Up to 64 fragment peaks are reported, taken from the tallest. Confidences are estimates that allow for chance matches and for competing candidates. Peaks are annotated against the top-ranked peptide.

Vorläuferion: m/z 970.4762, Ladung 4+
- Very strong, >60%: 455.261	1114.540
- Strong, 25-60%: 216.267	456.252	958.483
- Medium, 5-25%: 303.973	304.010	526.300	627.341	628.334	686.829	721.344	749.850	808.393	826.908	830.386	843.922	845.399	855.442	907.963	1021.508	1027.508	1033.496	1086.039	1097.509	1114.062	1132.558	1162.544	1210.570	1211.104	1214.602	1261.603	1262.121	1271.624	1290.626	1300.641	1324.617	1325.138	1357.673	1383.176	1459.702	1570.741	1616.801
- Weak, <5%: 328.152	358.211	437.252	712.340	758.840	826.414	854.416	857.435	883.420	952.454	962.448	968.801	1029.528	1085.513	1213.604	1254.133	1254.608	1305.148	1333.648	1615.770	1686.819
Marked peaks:
ion	m/z
y3	358.21
y4-H2O	437.25
y4	455.26
y5	526.30
y6	627.34
b13²⁺	686.83
b14-H2O²⁺	721.34
b15-H2O²⁺	749.85
b16²⁺	808.39
y17²⁺	826.91
b17²⁺	843.92
b8	845.40
y8	855.44
b18²⁺	907.96
b9	958.48
y10	1027.51
b21²⁺	1085.51
y11-NH3	1097.51
b22²⁺	1114.06
y11	1114.54
y23²⁺	1132.56
b23²⁺	1162.54
b24²⁺	1211.10
y12	1213.60
y12 isotope	1214.60
y26²⁺	1254.13
b12-NH3	1254.61
b25²⁺	1261.60
b12	1271.62
y13	1300.64
b27-H2O²⁺	1324.62
b27-NH3²⁺	1325.14
b27²⁺	1333.65
y14	1357.67
b28²⁺	1383.18
b14	1459.70
b16	1615.77
y33-H2O²⁺	1616.80
b17	1686.82
Candidate: KPSSQTSELPSETSGVAKPEEGPPTGSVSGN[Deamidated]DITAPPNK (confidence 90%)
Mods: deamidation on N31
Theoretical neutral mass: 3877.8705 Da
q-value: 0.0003
Protein match: Microtubule-associated protein 4 (MAP4, P36225)
Protein positions: 600-638
Order not shown by the fragments: K1-E8, P10-E12, G15-V16, P19-E21, G30-N31, D32-I33, P37-K39

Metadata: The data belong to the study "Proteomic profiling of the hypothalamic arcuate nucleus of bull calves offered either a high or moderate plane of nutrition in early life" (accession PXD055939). Biological source: Bos taurus. The sample: material: hypothalamic arcuate nucleus. Digestion enzyme: trypsin. Spectra were recorded on Q Exactive HF using HCD fragmentation.